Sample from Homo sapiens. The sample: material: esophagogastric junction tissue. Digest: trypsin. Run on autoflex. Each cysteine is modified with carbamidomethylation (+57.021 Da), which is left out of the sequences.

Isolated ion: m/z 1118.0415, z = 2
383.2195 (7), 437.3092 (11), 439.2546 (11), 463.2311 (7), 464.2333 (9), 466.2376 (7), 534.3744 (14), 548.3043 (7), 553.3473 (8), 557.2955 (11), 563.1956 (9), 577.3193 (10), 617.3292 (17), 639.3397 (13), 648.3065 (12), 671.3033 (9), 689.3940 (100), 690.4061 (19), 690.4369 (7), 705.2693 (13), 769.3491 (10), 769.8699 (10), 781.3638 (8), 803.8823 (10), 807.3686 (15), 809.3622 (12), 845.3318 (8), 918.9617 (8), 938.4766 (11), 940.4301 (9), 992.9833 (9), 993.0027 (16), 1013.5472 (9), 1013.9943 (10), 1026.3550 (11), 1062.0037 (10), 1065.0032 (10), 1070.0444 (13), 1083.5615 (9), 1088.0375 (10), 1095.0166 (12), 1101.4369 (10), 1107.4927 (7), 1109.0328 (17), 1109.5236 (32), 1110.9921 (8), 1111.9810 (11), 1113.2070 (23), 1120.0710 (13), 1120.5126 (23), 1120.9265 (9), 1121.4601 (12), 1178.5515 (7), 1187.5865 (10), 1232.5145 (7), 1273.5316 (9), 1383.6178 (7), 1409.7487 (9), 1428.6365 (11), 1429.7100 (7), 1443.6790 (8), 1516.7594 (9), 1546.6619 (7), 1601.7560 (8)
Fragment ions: 689.3940 (b6) | 1109.5236 (prec-17^2) | 1109.0328 (prec-18^2) | 807.3686 (y7) | 437.3092 (PLLI internal) | 439.2546 (DPLL internal) | 1546.6619 (y14) | 463.2311 (b4)
Proposed sequence: HDPLLIPGNDQIDNMDSNVK 0.60
Observed mass: 2234.068 Da